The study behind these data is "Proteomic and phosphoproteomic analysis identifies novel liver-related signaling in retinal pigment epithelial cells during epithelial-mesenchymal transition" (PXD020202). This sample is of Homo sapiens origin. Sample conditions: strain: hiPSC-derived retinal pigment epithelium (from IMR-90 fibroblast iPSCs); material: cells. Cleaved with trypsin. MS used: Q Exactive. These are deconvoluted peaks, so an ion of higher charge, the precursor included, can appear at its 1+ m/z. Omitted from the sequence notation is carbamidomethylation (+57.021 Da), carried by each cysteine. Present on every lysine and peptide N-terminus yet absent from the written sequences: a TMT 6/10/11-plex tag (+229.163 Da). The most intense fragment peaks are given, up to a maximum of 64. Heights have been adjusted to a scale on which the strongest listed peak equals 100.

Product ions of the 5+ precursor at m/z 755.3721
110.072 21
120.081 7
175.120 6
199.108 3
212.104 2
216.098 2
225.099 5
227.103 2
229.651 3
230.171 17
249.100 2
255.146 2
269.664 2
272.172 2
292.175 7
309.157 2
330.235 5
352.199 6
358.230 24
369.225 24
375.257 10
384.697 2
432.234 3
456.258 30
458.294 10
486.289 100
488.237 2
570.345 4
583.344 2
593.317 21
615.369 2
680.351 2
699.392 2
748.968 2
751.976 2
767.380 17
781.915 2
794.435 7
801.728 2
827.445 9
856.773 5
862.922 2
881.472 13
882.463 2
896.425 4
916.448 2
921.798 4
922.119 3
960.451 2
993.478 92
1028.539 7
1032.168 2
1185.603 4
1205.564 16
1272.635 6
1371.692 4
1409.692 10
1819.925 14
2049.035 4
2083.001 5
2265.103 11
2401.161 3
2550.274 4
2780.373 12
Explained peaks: y1 = 175.120 | y2 = 272.172 | y3 = 369.225 | y4 = 456.258 | y5 = 593.317 | y6 = 680.351 | y7 = 767.380 | y8 = 896.425 | y9 = 993.478 | y11 = 1205.564 | y12^2+ = 781.915 | y15 = 1819.925 | y17 = 2049.035 | y19 = 2265.103 | b1 = 358.230 | b2 = 486.289 | b3 = 583.344 | b5 = 794.435 | b6 = 881.472 | b7 = 1028.539 | b10 = 1371.692 | b13^2+ = 862.922 | b19^3+ = 856.773 | b21 = 2780.373 | y2-NH3 = 255.146 | y3-NH3 = 352.199 | y9-H2O^2+ = 488.237 | b19-H2O = 2550.274 | a1 = 330.235 | a2 = 458.294 | precursor-NH3^5+ = 751.976 | internal PE-CO = 199.108 | internal PN = 212.104 | internal SQ = 216.098 | internal HS = 225.099 | internal PE = 227.103 | internal PPN = 309.157 | internal KPD = 570.345 | internal GAEK = 615.369 | internal EKPD = 699.392 | imm. H = 110.072 | imm. F = 120.081 | cleaved tag = 230.171
Call: QQPPNSFSQQHSETQGAEKPDPESSHSPPR (99%)
Formula: C154[13C]8H248N46[15N]2O56
Calculated monoisotopic mass: 3771.8243 Da
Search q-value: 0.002
Measured neutral mass: 3771.824 Da
Order not shown by the fragments: P4-N5, S8-Q10, S12-E13, T14-Q15, G16-E18, P20-D21